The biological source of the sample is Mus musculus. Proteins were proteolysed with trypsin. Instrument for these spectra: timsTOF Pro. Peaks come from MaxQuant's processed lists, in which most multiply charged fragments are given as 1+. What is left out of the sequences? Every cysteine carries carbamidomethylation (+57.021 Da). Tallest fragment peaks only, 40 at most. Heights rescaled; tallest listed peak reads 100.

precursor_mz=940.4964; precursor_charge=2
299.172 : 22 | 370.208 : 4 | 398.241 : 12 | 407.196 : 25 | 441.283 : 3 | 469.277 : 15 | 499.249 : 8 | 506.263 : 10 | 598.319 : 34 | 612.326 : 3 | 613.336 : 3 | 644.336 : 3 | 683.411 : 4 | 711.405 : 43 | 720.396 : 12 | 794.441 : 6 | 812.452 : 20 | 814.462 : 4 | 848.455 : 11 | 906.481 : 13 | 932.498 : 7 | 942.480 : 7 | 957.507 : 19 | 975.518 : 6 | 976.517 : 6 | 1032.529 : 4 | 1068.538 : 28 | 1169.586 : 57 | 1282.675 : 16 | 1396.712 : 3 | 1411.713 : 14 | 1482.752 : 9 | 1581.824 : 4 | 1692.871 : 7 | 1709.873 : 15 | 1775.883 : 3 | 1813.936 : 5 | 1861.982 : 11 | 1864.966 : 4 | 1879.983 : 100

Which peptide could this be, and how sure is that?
{"VAQVAEITYGQK[+86.0368]VMEK": "90%"}

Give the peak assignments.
[(299.172, "b3"), (370.208, "internal-AQVA"), (398.241, "b4"), (407.196, "y3"), (441.283, "a5"), (469.277, "b5"), (506.263, "y4"), (598.319, "b6"), (683.411, "a7"), (711.405, "b7"), (720.396, "y5"), (794.441, "b8-18"), (812.452, "b8"), (848.455, "y6"), (957.507, "b9-18"), (975.518, "b9"), (976.517, "b9 isotope"), (1032.529, "b10"), (1068.538, "y8"), (1169.586, "y9"), (1282.675, "y10"), (1411.713, "y11"), (1482.752, "y12"), (1581.824, "y13"), (1709.873, "y14"), (1879.983, "precursor")]

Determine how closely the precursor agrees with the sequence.
The error is +1.1 ppm, given a calculated m/z of 940.4953.

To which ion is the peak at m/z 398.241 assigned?
m/z 398.241: b4, the first 4 residues (VAQV), charge 1+.

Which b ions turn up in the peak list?
b3, b4, b5, b6, b7, b8, b9 and b10.

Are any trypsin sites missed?
No missed sites.